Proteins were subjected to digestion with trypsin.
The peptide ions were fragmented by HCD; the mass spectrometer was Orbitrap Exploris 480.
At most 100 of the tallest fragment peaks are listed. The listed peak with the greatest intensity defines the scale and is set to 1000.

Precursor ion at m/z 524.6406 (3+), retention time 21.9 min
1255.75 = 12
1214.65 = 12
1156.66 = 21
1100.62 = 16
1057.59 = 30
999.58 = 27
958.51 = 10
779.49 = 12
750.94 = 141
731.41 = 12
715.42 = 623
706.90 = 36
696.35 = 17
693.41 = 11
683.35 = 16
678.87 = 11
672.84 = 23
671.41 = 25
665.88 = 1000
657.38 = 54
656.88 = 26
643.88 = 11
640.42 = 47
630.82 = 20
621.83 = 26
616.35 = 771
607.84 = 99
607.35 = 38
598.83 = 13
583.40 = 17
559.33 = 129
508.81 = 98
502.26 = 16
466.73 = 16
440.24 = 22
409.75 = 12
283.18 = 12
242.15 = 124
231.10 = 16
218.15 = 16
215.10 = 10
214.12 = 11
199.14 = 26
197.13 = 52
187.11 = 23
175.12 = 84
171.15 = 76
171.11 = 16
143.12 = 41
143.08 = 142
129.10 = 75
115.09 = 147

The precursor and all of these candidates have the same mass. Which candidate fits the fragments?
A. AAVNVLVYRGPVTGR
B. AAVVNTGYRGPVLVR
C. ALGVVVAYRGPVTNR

B, which is AAVVNTGYRGPVLVR. The number of matched b and y ions is 7 for A, 11 for B and 5 for C.

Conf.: 99%
Marked peaks: 665.88 y12^2, 616.35 y11^2, 715.42 y13^2, 115.09 a2, 143.08 b2, 750.94 y14^2, 559.33 y10^2, 242.15 b3, 607.84 y11-NH3^2, 508.81 y9^2, 175.12 y1, 171.15 VV-CO internal, 657.38 y12-NH3^2, 197.13 PV internal, 640.42 y6, 143.12 AV-CO internal, 607.35 y11-H2O^2, 706.90 y13-NH3^2, 999.58 y9-NH3, 199.14 VV internal, 656.88 y12-H2O^2, 583.40 y5, 171.11 AV internal, 1100.62 y10-NH3, 779.49 y7-NH3, 214.12 VN internal